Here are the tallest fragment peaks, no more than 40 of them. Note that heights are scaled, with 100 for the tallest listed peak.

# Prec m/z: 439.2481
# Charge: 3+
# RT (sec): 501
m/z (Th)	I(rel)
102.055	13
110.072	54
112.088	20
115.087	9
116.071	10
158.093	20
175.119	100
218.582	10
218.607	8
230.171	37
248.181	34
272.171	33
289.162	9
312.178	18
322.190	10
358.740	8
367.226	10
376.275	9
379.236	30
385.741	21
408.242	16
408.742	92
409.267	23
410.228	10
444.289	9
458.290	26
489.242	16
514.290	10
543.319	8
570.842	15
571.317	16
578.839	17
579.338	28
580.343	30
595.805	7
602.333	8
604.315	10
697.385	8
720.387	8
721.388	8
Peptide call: (tmt)-RQEAIAQ(deam)NR [moderate, 75%]; or (tmt)-RQEAIAQN(deam)R [very low, 20%]
Source protein: Pre-mRNA-processing-splicing factor 8 (Prpf8, G3V6H2)
Measured neutral mass: 1314.722 Da
Annotation under the best match:
imm(E) 102.055
imm(R-17) 112.088
y1-17 158.093
y1 175.119
cleaved tag 230.171
y2 289.162
b3^2+ 322.190
y4 489.242
b7^2+ 514.290
b8^2+ 571.317
y5 602.333
b4-17 697.385

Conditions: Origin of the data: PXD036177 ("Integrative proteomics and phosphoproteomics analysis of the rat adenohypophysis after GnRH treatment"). Sample organism: Rattus norvegicus. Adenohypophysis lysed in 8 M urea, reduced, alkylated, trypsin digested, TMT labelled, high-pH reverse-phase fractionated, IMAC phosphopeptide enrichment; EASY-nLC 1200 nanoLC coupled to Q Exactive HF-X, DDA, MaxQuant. The sample: material: adenohypophysis; multiplexed conditions: negative control and GnRH (gonadorelin) treated. enzyme=trypsin. Note that fragmentation was by HCD.